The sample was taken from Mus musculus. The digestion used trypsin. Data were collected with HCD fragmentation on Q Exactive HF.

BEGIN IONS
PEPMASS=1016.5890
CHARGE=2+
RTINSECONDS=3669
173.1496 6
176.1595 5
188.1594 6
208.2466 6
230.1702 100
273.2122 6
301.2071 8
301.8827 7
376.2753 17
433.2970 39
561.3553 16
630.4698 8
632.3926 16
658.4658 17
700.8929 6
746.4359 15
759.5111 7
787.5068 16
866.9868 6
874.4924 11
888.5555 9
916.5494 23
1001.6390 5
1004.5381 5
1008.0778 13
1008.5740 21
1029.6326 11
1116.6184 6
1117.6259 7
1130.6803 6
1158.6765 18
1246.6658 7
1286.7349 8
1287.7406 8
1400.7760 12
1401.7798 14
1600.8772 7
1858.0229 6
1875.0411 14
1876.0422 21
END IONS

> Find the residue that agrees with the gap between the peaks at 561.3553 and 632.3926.
The distance between the peaks is 71.0373, which fits the residue mass of alanine (A), 71.0371.

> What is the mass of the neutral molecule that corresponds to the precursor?
Result 2031.163 Da; calc: (m/z − 1.00728) × 2.

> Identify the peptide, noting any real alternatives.
[+229.1629]-AK[+229.1629]EELEQNAQGK[+229.1629] (confident)

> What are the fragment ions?
230.17 intact tag
433.30 y2
916.55 b4
1008.57 p-NH3^2+ isotope
1158.68 b6
658.47 b2
376.28 y1
787.51 b3
632.39 y4
561.36 y3
746.44 y5
1401.78 b8 isotope
1008.08 p-NH3^2+
1400.78 b8
1029.63 b5
874.49 y6
888.56 a4
1287.74 b7 isotope
1286.73 b7
301.21 b1
630.47 a2
759.51 a3
1117.63 y8 isotope
1116.62 y8
1130.68 a6
273.21 a1
700.89 b8^2+
1001.64 a5

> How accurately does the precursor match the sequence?
Calc. m/z 1016.5857, error +3.2 ppm.